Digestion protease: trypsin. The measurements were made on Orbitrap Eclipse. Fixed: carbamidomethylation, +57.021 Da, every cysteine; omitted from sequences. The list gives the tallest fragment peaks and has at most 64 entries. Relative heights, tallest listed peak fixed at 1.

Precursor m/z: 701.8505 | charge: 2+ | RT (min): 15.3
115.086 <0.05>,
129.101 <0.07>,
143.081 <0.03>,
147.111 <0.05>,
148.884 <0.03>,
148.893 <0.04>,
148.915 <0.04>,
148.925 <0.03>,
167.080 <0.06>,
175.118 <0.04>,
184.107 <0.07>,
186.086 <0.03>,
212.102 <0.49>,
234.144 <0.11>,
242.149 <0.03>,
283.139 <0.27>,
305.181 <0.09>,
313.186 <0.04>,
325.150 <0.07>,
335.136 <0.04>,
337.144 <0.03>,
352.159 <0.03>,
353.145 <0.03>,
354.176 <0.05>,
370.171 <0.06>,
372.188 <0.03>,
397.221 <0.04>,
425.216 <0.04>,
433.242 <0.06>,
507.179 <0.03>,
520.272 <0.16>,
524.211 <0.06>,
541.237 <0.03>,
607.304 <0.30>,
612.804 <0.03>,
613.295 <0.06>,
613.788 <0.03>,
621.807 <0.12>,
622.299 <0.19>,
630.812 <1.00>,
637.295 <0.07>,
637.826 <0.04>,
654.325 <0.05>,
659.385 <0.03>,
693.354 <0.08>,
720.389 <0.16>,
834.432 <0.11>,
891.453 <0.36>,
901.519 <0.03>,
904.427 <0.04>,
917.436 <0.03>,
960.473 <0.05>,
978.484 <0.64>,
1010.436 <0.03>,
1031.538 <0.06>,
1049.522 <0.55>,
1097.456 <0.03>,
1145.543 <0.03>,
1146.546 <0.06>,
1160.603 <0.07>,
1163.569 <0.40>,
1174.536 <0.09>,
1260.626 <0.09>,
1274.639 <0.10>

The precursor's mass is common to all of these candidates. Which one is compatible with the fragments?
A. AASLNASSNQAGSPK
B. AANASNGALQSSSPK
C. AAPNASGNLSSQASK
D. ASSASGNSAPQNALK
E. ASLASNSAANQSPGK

Option: C; peptide: AAPNASGNLSSQASK. b and y ions matched to peaks: 4 for A, 4 for B, 17 for C, 1 for D and 1 for E.

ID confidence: very high
Labelled peaks: a2 = 115.086, y1-18 = 129.101, b2 = 143.081, y1 = 147.111, int. PN-28 = 184.107, int. NA = 186.086, int. PN = 212.102, y2 = 234.144, int. APN = 283.139, y3 = 305.181, b4-17 = 337.144, b4 = 354.176, int. PNAS = 370.171, int. SGNL = 372.188, a5 = 397.221, b5 = 425.216, y4 = 433.242, y5 = 520.272, int. PNASGN = 541.237, y6 = 607.304, y13-18^2 = 621.807, y13-17^2 = 622.299, y13^2 = 630.812, y7 = 720.389, y8 = 834.432, y9 = 891.453, y10-18 = 960.473, y10 = 978.484, y11 = 1049.522, y12-18 = 1145.543, y12-17 = 1146.546, y12 = 1163.569, y13 = 1260.626